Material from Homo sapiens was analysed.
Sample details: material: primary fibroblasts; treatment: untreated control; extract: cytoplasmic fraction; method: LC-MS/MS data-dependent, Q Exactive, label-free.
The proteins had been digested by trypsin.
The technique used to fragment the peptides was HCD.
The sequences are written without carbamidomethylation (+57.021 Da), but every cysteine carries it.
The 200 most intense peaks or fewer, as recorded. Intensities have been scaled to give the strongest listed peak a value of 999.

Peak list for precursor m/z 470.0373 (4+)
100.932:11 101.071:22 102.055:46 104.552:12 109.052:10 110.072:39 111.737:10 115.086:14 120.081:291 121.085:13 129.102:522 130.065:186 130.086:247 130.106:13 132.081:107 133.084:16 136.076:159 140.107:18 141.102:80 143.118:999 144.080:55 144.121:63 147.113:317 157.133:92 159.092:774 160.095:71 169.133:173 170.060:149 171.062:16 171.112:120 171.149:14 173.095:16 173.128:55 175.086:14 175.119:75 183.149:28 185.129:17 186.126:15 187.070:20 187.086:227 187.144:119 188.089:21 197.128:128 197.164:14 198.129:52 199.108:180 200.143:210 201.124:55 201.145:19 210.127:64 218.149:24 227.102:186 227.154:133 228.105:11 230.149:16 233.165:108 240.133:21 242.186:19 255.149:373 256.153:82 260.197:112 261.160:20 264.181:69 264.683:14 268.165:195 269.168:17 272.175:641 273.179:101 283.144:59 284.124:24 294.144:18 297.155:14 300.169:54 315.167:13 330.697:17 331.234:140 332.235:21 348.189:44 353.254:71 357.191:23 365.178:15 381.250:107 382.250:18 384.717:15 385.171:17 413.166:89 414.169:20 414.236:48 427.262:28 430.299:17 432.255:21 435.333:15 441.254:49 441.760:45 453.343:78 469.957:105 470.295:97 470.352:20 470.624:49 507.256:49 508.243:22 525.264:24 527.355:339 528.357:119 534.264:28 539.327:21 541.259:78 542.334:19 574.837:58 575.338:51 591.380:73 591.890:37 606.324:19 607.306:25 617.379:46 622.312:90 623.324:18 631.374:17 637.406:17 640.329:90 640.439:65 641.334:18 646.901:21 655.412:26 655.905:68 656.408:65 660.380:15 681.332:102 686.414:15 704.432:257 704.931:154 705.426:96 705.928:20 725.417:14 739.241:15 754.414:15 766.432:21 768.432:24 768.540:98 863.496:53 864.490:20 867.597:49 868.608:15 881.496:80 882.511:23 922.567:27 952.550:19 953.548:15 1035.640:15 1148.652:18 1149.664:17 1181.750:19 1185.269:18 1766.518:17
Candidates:
#1 GLWIPEGEKVKIPVAIK (0.99)
Mods: none | Formula: C90H149N21O22 | Monoisotopic mass: 1876.1186 Da | Matched intensity: 47% | Backbone bonds with an ion: 13 of 16 | Protein: Epidermal growth factor receptor (EGFR, P00533) | Residues: 729-745 | Species: Homo sapiens | Order taken from the database: G1-L2, G7-K9
Peak labels: y1 (147.113) | y2 (260.197) | y3 (331.234) | y4 (430.299) | y5 (527.355) | y5^2 (264.181) | y6 (640.439) | y7 (768.540) | y8 (867.597) | y11 (1181.750) | y11^2 (591.380) | y12^2 (655.905) | y13^2 (704.432) | b2 (171.112) | b3 (357.191) | y1-H2O (129.102) | y1-NH3 (130.086) | y2-H2O (242.186) | y12-H2O^2 (646.901) | a2 (143.118) | PVA internal (268.165) | PEG internal (284.124) | GEK-H2O internal (297.155) | GEK internal (315.167) | IPVA internal (381.250) | PEGE internal (413.166) | GEKV internal (414.236) | PEGEK internal (541.259) | PEGEKV internal (640.329) | Imm-E (102.055) | Imm-W (159.092) | y1-H2O 13C (130.106) | a2 13C (144.121) | Imm-W 13C (160.095) | y5^2 13C (264.683) | PVA internal 13C (269.168) | y3 13C (332.235) | IPVA internal 13C (382.250) | PEGE internal 13C (414.169) | y5 13C (528.357) | PEGEKV internal 13C (641.334) | y12^2 13C (656.408) | y13^2 13C (704.931) | y13^2 13C2 (705.426) | y13^2 13C3 (705.928) | y8 13C (868.608)